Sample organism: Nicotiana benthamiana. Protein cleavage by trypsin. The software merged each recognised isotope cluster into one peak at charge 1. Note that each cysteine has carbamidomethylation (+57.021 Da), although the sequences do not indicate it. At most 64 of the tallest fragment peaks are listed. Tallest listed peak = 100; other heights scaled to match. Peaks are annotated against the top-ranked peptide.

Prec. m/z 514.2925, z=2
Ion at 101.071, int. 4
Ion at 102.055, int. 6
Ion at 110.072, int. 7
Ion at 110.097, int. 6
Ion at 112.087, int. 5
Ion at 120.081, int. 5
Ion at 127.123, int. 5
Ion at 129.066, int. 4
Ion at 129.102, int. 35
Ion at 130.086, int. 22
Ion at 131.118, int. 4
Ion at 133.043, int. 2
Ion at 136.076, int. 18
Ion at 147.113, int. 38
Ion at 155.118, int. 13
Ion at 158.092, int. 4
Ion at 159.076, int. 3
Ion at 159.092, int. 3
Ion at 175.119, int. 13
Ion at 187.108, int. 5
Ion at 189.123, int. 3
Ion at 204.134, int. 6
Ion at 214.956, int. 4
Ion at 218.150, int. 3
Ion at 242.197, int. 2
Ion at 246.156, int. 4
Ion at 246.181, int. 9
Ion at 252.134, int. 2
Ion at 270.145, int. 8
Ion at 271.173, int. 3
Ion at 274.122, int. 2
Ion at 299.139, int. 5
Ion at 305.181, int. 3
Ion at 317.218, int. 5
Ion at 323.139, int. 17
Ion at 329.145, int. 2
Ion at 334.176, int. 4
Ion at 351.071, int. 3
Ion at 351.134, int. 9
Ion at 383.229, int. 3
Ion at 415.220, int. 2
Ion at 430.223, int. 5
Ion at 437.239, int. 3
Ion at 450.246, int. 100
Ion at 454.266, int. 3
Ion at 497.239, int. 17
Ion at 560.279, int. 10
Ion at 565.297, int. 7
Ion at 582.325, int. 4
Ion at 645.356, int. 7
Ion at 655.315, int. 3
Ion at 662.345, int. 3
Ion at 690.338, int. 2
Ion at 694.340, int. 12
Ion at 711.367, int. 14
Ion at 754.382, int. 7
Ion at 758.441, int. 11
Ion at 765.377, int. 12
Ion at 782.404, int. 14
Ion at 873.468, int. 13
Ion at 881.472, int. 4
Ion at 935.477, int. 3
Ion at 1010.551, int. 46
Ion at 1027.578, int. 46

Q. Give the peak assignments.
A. 147.113 is y1; 246.181 is y2; 317.218 is y3; 645.356 is y6; 758.441 is y7; 873.468 is y8; 437.239 is y8^2; 155.118 is b1; 270.145 is b2; 383.229 is b3; 454.266 is b4; 582.325 is b5; 711.367 is b6; 782.404 is b7; 881.472 is b8; 129.102 is y1-H2O; 130.086 is y1-NH3; 252.134 is b2-H2O; 565.297 is b5-NH3; 694.340 is b6-NH3; 765.377 is b7-NH3; 127.123 is a1; 1027.578 is p; 329.145 is int(AQE); 101.071 is imm. Q; 102.055 is imm. E

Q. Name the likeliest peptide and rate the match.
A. [Delta:H(2)C(2)]-KDIAQEAVK - 0.90

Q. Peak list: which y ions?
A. y1, y2, y3, y6, y7 and y8.